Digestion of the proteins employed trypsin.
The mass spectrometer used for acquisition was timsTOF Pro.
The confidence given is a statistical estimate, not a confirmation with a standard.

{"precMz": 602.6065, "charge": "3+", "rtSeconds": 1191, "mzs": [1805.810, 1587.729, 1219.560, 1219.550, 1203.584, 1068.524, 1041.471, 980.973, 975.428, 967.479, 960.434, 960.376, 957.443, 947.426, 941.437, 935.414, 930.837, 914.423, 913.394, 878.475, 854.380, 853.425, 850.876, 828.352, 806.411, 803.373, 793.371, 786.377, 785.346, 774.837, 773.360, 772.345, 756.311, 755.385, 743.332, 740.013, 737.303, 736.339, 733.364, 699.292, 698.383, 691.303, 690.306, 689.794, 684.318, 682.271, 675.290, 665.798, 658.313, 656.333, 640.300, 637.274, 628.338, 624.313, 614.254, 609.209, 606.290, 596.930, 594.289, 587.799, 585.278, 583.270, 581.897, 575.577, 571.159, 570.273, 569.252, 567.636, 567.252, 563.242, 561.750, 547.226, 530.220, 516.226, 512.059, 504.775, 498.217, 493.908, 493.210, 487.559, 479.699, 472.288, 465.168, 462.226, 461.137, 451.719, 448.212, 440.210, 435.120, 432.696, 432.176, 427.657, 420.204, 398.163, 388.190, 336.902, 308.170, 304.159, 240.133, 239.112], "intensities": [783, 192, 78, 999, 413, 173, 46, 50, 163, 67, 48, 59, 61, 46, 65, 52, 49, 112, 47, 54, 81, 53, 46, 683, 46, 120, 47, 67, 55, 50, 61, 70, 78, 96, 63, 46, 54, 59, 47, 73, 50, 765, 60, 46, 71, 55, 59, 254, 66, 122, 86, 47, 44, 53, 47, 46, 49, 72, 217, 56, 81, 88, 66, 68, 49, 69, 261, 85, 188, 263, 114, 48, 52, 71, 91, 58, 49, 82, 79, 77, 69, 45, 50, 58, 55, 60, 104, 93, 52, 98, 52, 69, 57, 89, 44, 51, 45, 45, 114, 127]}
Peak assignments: 1219.550 y10, 1805.810 precursor, 691.303 y6, 828.352 y7, 563.242 y5, 569.252 b5-H2O, 665.798 y11-H2O++, 1587.729 y13-H2O, 975.428 y8, 803.373 y13++, 561.750 y9++, 448.212 y4, 440.210 b4-H2O, 596.930 precursor-NH3+++, 516.226 internal-EEKE, 684.318 b6, 772.345 internal-PFFHQD, 479.699 y8-NH3++, 743.332 b13-NH3++, 960.434 b8-H2O, 304.159 y2
Putative IDs:
* AEEKEPFFHQDGSER (confident, 99%)
Molecular formula: C78H112N22O28
Calculated monoisotopic mass: 1804.8016 Da
Mass error: -2.2 ppm
Intensity explained: 48%
Order not shown by the fragments: A1-E2, E3-E5, G12-S13, E14-R15